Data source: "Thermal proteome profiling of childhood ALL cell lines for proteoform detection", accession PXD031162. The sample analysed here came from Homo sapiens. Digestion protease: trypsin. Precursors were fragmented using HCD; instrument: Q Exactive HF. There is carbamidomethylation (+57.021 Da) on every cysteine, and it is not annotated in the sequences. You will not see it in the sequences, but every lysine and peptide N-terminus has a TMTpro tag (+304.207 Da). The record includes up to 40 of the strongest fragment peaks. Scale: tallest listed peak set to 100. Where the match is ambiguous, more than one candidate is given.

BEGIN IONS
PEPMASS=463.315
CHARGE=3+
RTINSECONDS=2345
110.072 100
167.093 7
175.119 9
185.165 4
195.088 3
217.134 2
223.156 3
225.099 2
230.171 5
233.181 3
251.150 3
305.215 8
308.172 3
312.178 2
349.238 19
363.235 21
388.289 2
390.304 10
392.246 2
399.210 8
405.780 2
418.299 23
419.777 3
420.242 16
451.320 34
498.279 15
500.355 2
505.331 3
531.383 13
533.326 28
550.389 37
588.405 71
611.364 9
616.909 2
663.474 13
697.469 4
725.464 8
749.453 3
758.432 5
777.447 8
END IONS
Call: LLGHLVK
Estimated probability: 99%
Mods: only the fixed ones
Chemical formula: C53[13C]14H116N12[15N]4O14
Calculated monoisotopic mass: 1386.9208 Da
Explained intensity: 71%
Bond coverage: 6 of 6
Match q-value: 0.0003
Observed mass: 1386.923 Da
Stretches of unproven order: none
Identified fragments: 110.072 = immonium H | 588.405 = b3 | 550.389 = y2 | 451.320 = y1 | 418.299 = b1 | 363.235 = b4²⁺ | 663.474 = y3 | 531.383 = b2 | 390.304 = a1 | 305.215 = intact tag | 725.464 = b4 | 167.093 = internal GH-CO | 697.469 = a4 | 308.172 = internal LGH | 223.156 = internal HL-CO | 251.150 = internal HL | 419.777 = b5²⁺ | 195.088 = internal GH